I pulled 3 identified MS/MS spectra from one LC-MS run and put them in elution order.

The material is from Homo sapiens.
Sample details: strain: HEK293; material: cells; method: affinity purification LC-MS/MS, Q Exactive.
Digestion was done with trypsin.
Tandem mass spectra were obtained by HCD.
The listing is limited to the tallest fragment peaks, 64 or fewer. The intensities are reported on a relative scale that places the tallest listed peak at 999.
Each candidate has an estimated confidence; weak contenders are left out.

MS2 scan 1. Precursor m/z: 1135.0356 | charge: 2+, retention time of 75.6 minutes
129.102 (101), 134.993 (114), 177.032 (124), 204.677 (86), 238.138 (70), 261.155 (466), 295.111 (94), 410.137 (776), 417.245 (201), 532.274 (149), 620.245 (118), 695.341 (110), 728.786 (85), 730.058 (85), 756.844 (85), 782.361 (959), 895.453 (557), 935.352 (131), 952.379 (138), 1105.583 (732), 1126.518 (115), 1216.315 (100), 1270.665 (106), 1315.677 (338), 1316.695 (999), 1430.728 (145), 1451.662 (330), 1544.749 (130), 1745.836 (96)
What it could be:
1. MYDLNSNNPNPIISYDGVNK via the M+1 peak, 90%
Calculated mass: 2267.0528 Da
Protein's organism: Homo sapiens
Observed mass: 2268.057 Da (M+1 peak)
Order taken from the database: M1-Y2, N5-S6, P9-N10, P11-I12, G17-V18, N19-K20
Ion assignments: {"y1-H2O": 129.102, "y2": 261.155, "b2": 295.111, "b3": 410.137, "y4": 417.245, "y5": 532.274, "b5-NH3": 620.245, "y6": 695.341, "y7": 782.361, "y8": 895.453, "b8-NH3": 935.352, "b8": 952.379, "y10": 1105.583, "y12": 1316.695, "y13": 1430.728, "y14": 1544.749, "y16": 1745.836}

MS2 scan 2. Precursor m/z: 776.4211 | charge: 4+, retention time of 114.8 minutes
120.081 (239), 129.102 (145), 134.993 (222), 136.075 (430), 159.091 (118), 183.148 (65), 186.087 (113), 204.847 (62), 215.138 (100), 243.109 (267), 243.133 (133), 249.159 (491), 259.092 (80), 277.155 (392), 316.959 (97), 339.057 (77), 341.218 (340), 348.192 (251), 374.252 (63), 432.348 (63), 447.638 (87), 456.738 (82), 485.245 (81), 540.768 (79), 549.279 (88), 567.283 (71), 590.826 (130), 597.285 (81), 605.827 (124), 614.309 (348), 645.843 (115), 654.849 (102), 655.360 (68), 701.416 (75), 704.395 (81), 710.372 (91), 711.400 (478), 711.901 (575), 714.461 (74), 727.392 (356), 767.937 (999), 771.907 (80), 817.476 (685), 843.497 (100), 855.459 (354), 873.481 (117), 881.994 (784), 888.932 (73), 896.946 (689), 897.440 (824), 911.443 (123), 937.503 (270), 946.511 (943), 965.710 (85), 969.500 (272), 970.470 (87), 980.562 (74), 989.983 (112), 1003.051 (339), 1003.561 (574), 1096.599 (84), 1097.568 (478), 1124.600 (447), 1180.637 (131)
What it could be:
1. KLEDQLQGGQLEEVILQAEHELNLARK via the M+1 peak, 90%
Calculated mass: 3100.6517 Da
Protein's organism: Homo sapiens
Observed mass: 3101.655 Da (M+1 peak)
Order taken from the database: K1-Q5, A18-E19, L22-L24, A25-K27
Ion assignments: {"y1-H2O": 129.102, "int QG": 186.087, "int LE-CO": 215.138, "int QGG": 243.109, "int LE": 243.133, "int EE": 259.092, "int LNL": 341.218, "y3": 374.252, "b8^2+": 456.738, "b9^2+": 485.245, "b10-NH3^2+": 540.768, "b10^2+": 549.279, "y10^2+": 590.826, "b5-NH3": 597.285, "b11^2+": 605.827, "b5": 614.309, "y11-H2O^2+": 645.843, "y11^2+": 654.849, "b6-NH3": 710.372, "y12^2+": 711.400, "y12^2+ isotope": 711.901, "y6": 714.461, "b6": 727.392, "y13^2+": 767.937, "precursor-NH3^4+": 771.907, "y14^2+": 817.476, "y7": 843.497, "b7": 855.459, "y15-NH3^2+": 873.481, "y15^2+": 881.994, "y16-H2O^2+": 937.503, "y16^2+": 946.511, "b9": 969.500, "y8": 980.562, "y17^2+": 1003.051, "y17^2+ isotope": 1003.561, "b10": 1097.568, "y10": 1180.637}

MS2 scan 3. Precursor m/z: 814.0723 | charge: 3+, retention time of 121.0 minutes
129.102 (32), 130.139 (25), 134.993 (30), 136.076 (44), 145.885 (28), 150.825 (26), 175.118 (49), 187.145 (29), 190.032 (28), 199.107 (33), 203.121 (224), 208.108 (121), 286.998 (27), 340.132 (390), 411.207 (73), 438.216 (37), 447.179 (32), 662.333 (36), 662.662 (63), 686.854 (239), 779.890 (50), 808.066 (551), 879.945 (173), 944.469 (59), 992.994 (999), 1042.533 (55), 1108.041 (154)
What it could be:
1. QPMVPESLADYITAAYVEMRR, 90%
Calculated mass: 2439.1927 Da
Protein's organism: Homo sapiens
Observed mass: 2439.195 Da
Order taken from the database: Q1-P2, S7-L8, A9-D10, Y11-R20
Ion assignments: {"Y immonium": 136.076, "y1": 175.118, "b2-H2O": 208.108, "b3-NH3": 340.132, "b4-H2O": 438.216, "y11^2+": 686.854, "y13^2+": 779.890, "precursor-H2O^3+": 808.066, "y15^2+": 879.945, "y16^2+": 944.469, "y17^2+": 992.994, "y18^2+": 1042.533, "y19^2+": 1108.041}